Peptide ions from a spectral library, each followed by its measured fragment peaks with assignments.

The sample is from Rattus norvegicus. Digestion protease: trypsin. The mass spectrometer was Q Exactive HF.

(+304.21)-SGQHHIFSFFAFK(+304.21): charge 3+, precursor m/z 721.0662
110.071 <67> "Imm-H" / 120.081 <9> "Imm-F" / 155.082 <42>
172.108 <12> / 198.124 <8> / 200.139 <20>
226.119 <81> / 230.170 <11> / 269.162 <29>
271.141 <20> / 286.140 <9> / 297.156 <100>
305.215 <27> "tag ion" / 323.225 <12> / 366.177 <9>
368.230 <20> / 388.288 <50> / 396.225 <31>
412.185 <21> / 451.320 <25> "y_1" / 461.305 <9>
482.768 <11> "b_6^2" / 490.332 <20> / 493.242 <14>
511.252 <97> / 518.326 <8> / 546.394 <9>
561.405 <13> / 577.327 <14> "b_3" / 589.400 <30>
598.391 <11> "y_2" / 624.336 <14> / 658.424 <15>
661.422 <21> / 669.427 <11> "y_3" / 686.389 <9> "a_4"
703.444 <93> / 714.386 <47> "b_4" / 718.444 <13>
729.459 <17> / 772.508 <9> / 788.534 <32>
816.529 <69> / 818.517 <13> / 823.450 <25> "a_5"
851.445 <39> "b_5" / 932.557 <11> / 1000.590 <12>
1013.644 <22> / 1024.615 <11> / 1030.622 <9>
1042.640 <27> / 1044.639 <10> / 1057.642 <19>
1085.682 <21> / 1095.655 <19> / 1112.675 <24>
1180.620 <11> "b_8-18" / 1185.738 <17> / 1281.798 <9>
1327.776 <16> / 1410.837 <40> / 1412.859 <13>
1523.920 <21>
Conf.: very strong, 99%